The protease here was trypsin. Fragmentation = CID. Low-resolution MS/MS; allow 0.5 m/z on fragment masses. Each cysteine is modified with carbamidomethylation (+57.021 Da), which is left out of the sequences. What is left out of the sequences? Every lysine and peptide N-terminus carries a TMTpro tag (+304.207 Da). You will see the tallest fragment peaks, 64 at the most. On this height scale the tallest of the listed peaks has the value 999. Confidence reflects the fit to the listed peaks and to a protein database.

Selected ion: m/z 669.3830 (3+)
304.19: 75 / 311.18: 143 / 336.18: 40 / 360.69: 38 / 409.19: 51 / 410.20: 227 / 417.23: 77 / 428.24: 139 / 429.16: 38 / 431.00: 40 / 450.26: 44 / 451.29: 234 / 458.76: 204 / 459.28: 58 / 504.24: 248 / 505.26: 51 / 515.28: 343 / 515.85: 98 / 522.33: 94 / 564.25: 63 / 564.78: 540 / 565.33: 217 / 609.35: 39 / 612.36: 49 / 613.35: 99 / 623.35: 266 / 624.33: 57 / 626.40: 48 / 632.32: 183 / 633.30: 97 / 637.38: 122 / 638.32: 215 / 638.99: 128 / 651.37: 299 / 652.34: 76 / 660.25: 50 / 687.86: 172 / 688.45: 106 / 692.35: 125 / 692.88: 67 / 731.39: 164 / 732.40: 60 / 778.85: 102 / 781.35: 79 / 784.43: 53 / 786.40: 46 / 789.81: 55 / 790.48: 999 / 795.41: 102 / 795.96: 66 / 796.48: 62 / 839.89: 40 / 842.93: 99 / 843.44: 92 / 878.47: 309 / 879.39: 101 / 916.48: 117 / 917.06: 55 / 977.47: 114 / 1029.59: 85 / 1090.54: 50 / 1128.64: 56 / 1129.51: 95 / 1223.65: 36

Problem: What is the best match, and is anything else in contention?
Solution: GFNPPVLVFVQSIER (99%)

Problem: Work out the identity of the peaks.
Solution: 304.19 [y2], 417.23 [y3], 458.76 [b6++], 504.24 [y4], 505.26 [y4 13C], 515.28 [b7++], 564.78 [b8++], 623.35 [b3], 624.33 [b3 13C], 632.32 [y5], 633.30 [y5 13C], 638.32 [b9++], 687.86 [b10++], 692.88 [y12++], 731.39 [y6], 732.40 [y6 13C], 786.40 [b12-H2O++], 795.41 [b12++], 842.93 [b13-H2O++], 878.47 [y7], 879.39 [y7 13C], 916.48 [b6], 977.47 [y8], 1029.59 [b7], 1090.54 [y9], 1128.64 [b8]

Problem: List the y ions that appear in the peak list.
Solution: y2, y3, y4, y5, y6, y7, y8, y9 and y12.